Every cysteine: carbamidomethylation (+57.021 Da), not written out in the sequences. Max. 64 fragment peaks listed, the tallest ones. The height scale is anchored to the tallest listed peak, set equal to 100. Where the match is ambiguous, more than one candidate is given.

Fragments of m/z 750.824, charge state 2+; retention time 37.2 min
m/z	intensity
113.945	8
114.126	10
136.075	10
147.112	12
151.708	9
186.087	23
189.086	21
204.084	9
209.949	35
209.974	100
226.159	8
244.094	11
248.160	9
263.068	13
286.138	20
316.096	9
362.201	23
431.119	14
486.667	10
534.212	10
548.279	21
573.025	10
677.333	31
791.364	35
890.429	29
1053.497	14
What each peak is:
ion	m/z
Imm-Y	136.075
y(1)+	147.112
b(2)+	186.087
internal NE	244.094
y(2)+	248.160
internal M(ox)D	263.068
b(3)-NH3+	316.096
y(3)+	362.201
b(4)-NH3+	431.119
y(4)+	548.279
y(6)+	791.364
y(7)+	890.429
y(8)+	1053.497
Peptide candidates:
1) ANM(ox)DYVNEWNTK (99%)
Mods: oxidation on M3
Molecular formula: C64H93N17O23S
Monoisotopic mass: 1499.6351 Da
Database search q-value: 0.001
From protein: Cysteine proteinase 7 (cprG, Q94504)
Species: Dictyostelium discoideum
Measured neutral mass: 1499.633 Da

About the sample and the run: Organism(s): Dictyostelium discoideum. Cells starved 6 h at 50 million cells/mL in phosphate buffer-sorbitol with CaCl2; supernatant cleared by successive centrifugations and 0.22 µm filtration; proteins identified by ESI-LC-MS/MS on a Q Exactive. Recorded for this sample: material: culture supernatant (secretome); treatment: starvation; time: 6 h; medium: phosphate buffer-sorbitol with 100 µM CaCl2. For digestion, trypsin was used. Run on Q Exactive.